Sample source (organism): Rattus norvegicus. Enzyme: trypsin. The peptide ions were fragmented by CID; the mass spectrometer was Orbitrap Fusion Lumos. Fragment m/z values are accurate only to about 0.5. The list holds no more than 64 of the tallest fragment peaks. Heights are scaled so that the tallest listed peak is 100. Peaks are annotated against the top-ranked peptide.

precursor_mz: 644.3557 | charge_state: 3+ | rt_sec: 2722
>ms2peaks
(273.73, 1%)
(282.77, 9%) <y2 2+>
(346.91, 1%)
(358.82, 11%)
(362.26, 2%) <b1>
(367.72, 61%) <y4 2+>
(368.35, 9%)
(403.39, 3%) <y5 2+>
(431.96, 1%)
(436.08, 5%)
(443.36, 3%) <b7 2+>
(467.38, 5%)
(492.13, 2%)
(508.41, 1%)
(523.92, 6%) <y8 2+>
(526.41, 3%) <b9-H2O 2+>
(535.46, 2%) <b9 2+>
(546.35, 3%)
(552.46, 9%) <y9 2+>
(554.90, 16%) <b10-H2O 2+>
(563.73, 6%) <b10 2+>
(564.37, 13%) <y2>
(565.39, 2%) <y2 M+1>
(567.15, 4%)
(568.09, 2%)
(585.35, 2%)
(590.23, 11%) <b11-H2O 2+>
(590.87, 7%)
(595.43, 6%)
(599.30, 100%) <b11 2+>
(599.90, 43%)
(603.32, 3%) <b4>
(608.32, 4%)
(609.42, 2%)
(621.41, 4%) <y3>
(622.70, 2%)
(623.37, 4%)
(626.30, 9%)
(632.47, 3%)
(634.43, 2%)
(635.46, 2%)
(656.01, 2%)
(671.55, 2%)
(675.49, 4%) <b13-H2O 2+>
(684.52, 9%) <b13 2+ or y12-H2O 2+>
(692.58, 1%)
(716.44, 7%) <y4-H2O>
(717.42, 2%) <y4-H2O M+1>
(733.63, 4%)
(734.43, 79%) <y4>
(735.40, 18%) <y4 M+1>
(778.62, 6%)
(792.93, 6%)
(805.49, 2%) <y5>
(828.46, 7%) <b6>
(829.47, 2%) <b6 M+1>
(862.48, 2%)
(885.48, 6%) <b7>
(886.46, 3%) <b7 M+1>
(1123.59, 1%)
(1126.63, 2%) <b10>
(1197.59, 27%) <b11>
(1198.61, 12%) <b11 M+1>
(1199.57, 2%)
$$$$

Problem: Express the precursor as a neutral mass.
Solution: 1930.045 Da, from (m/z − 1.00728) × 3.

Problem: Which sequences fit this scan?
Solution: [+304.2071]-GPSGPQGPSGAP[+15.9949]GP[+15.9949]K[+304.2071]
Match confidence: 0.90